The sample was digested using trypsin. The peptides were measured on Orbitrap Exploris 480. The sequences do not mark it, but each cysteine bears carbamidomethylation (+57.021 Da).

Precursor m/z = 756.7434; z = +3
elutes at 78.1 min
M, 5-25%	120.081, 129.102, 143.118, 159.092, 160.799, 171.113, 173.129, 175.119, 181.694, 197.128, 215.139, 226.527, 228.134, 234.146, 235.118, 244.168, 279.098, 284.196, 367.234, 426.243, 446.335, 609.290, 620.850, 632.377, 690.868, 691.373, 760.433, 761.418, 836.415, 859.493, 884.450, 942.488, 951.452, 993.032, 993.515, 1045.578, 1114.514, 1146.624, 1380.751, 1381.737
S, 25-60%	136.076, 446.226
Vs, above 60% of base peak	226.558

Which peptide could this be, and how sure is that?
GLITVQEFPHTWVQSSVIAR (99%)

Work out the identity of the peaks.
143.118 (a2); 1146.624 (y10); 884.450 (y15-NH3++); 1045.578 (y9); 1380.751 (y12); 171.113 (b2); 691.373 (y12++ iso1); 942.488 (y16++); 367.234 (b4-H2O); 690.868 (y12++); 120.081 (imm F); 859.493 (y8); 175.119 (y1); 993.032 (y17++); 159.092 (imm W); 284.196 (b3); 760.433 (y7); 632.377 (y6)

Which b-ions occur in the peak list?
b2 and b3.

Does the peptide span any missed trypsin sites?
It has none.